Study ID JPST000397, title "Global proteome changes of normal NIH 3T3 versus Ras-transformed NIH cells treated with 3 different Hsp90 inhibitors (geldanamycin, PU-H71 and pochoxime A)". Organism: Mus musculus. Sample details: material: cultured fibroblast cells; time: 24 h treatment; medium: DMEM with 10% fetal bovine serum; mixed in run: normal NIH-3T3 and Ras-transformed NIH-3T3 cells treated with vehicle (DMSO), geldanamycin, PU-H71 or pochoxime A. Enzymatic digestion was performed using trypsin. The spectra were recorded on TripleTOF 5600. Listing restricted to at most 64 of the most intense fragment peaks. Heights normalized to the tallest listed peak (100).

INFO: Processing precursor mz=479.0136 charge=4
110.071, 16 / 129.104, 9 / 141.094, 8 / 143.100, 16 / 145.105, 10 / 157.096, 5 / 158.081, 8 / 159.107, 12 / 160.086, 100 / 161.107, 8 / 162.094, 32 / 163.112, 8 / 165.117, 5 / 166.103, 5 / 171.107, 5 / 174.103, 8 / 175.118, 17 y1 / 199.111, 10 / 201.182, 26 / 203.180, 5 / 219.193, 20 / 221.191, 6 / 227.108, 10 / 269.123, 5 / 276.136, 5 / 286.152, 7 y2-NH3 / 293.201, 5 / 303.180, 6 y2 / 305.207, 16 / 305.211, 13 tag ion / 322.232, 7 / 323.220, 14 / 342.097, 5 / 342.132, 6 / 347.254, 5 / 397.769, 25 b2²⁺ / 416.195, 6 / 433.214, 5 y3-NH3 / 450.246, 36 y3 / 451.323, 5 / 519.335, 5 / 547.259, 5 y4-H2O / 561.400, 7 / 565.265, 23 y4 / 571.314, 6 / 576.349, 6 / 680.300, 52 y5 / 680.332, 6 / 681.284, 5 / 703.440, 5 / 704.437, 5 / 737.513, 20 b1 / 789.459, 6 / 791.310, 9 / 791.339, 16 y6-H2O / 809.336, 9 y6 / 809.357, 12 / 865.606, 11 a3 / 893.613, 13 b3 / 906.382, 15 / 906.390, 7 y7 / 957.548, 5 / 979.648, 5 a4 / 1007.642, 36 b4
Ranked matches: {"[iTRAQ8plex]-K[iTRAQ8plex]GVNPEDDFQR": "99%"}
Mods: an iTRAQ 8-plex tag on the N-terminus and an iTRAQ 8-plex tag on K1; Monoisotopic mass: 1912.0264 Da; Precursor mass error: -0.6 ppm; Share of listed intensity explained: 38%; Species: Mus musculus; Measured neutral mass: 1912.025 Da; Residues the ladder does not order: none